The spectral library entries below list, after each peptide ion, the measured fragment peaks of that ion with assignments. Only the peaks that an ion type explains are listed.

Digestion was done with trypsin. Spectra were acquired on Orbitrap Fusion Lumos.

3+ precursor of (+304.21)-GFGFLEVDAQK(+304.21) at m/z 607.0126
  120.081 : 207 Imm-F
  281.678 : 54 y2-NH3++
  305.214 : 153 intact tag
  362.235 : 63 b1
  451.319 : 668 y1
  509.303 : 70 b2
  562.351 : 155 y2-NH3
  566.325 : 380 b3
  579.379 : 264 y2
  650.414 : 207 y3
  685.398 : 215 a4
  713.393 : 999 b4
  765.442 : 224 y4
  798.487 : 53 a5
  826.476 : 338 b5
  864.509 : 67 y5
  927.527 : 34 a6
  955.518 : 339 b6
  1054.586 : 34 b7
  1169.619 : 29 b8
  1170.616 : 37 b8 isotope
Confidence in the match: 0.99

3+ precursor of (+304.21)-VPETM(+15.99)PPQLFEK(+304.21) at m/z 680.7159
  305.214 : 289 intact tag
  323.171 : 320 int PPQ
  339.202 : 57 int PQL
  376.287 : 204 a1
  404.282 : 999 b1
  436.256 : 93 int PPQL
  451.319 : 622 y1
  533.317 : 104 y6++
  580.361 : 301 y2
  581.842 : 470 y7++
  630.379 : 189 b3
  713.414 : 173 b4-H2O
  727.431 : 463 y3
  731.424 : 283 b4
  840.517 : 206 y4
  878.461 : 389 b5
  951.550 : 71 y5-NH3
  1065.627 : 104 y6
  1162.676 : 44 y7
  1163.678 : 52 y7 isotope
Confidence in the match: 0.99